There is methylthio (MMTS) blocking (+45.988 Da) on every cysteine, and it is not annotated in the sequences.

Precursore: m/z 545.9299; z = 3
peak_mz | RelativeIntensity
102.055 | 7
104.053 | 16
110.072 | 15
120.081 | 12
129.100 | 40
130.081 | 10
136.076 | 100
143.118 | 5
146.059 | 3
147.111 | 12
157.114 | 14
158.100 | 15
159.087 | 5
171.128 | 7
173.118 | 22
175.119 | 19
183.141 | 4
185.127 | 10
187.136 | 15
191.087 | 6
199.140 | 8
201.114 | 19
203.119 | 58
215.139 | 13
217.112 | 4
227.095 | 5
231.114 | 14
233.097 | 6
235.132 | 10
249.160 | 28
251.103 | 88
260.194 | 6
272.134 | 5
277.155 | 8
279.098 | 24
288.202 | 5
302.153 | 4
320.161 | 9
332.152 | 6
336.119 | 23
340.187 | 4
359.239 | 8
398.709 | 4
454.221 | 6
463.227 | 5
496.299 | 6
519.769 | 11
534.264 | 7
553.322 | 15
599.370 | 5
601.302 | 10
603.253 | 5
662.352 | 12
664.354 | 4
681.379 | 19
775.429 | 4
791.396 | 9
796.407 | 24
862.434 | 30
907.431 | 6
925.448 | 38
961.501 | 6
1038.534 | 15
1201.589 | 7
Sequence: DYGVYLEDQGHALR
Conf.: 99%
Close rivals: none
Calculated mass: 1634.7689 Da
Explained intensity: 55%
Bond coverage: 12 of 13
Taxon: Gallus gallus
Observed mass: 1634.768 Da
Stretches of unproven order: D1-Y2
Labelled peaks: 175.119 is y1, 288.202 is y2, 359.239 is y3, 496.299 is y4, 553.322 is y5, 681.379 is y6, 796.407 is y7, 398.709 is y7(2+), 925.448 is y8, 463.227 is y8(2+), 1038.534 is y9, 519.769 is y9(2+), 1201.589 is y10, 601.302 is y10(2+), 279.098 is b2, 336.119 is b3, 664.354 is y6-NH3, 907.431 is y8-H2O, 454.221 is y8-H2O(2+), 251.103 is a2, 185.127 is internal AL, 249.160 is internal YL-CO, 277.155 is internal YL, 320.161 is internal YGV, 102.055 is E immonium, 110.072 is H immonium, 136.076 is Y immonium
Further peaks fit a co-eluting peptide: MVAEAMAELK/2 at m/z 546.77, with 231.114 is b2, 302.153 is b3, 662.352 is y6, 791.396 is y7, 862.434 is y8, 961.501 is y9

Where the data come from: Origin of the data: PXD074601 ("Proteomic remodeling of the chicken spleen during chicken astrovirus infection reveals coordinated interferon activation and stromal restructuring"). The sample was prepared from Gallus gallus. Spleen homogenized in SDS buffer, FASP digestion with trypsin/LysC after TCEP reduction and MMTS alkylation; nanoAcquity UPLC RP-18 160 min gradient, Q Exactive, data-dependent top-12 MS/MS, label-free quantification. Conditions of this sample: strain: specific-pathogen-free White Leghorn; material: spleen; time: 4 days post-infection. Digestion: trypsin. The instrument in this experiment was Q Exactive.